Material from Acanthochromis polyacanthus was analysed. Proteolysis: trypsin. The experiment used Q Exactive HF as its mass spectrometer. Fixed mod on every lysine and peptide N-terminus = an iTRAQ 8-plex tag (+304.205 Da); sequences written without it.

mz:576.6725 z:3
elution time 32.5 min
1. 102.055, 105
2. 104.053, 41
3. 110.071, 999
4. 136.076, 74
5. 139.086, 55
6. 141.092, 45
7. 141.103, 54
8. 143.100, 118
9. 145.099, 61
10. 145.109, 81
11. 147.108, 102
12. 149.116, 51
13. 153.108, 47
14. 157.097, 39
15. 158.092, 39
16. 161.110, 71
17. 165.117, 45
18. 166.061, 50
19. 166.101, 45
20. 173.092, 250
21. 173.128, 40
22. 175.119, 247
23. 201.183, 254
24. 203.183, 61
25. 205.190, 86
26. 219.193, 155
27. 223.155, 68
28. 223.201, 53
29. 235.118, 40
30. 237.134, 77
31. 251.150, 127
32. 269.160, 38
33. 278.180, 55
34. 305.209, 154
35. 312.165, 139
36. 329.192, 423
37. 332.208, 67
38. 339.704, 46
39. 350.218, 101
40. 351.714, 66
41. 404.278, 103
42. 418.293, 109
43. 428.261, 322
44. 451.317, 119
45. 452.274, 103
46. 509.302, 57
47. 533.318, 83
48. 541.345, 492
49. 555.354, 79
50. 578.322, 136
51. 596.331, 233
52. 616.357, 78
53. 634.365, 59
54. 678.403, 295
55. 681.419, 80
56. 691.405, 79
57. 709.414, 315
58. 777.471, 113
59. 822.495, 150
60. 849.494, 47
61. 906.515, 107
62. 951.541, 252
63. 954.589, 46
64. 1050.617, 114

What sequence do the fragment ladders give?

The precursor has m/z 576.6725 and charge 3+, which gives a neutral mass of 1726.996 Da.

y ladder, starting at 19.018 for water plus a proton, read from the C-terminus:
y1 175.119: +156.101 = R
y3 329.192: +154.073 = maybe G + P; order not shown
y4 428.261: +99.069 = V
y5 541.345: +113.084 = L/I
y6 678.403: +137.058 = H
y7 777.471: +99.068 = V
y8 906.515: +129.044 = E
From the last y ion up to MH+: 821.49 = an unread stretch

b ladder from the N-terminus, baseline proton = 1.007:
b2 509.302: +508.295 = maybe F + G, after taking off the terminal +304.21; order not shown
b3 596.331: +87.029 = S
b4 709.414: +113.083 = L/I
b5 822.495: +113.081 = L/I
b6 951.541: +129.046 = E
b7 1050.617: +99.076 = V

Combined: <gap 508.295>SLLEVHLV<gap 154.073>R. These steps give only the mass of each gap. Any L could be I.

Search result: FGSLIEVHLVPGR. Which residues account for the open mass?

508.295 Da is [+304.2054]-FG, whose residues add up to 508.295.
154.073 Da is PG, whose residues add up to 154.074.
Peptide mass: 1727.004 Da (calculated).

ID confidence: secure
Ions assigned: {"E immonium": 102.055, "H immonium": 110.071, "y1-NH3": 158.092, "y1": 175.119, "int. HL-CO": 223.155, "int. VH": 237.134, "int. HL": 251.150, "y3-NH3": 312.165, "y3": 329.192, "y6++": 339.704, "int. VHL": 350.218, "y4": 428.261, "b2": 509.302, "y5": 541.345, "b3-H2O": 578.322, "b3": 596.331, "y6": 678.403, "a4": 681.419, "b4-H2O": 691.405, "b4": 709.414, "y7": 777.471, "b5": 822.495, "y8": 906.515, "b6": 951.541, "b7": 1050.617}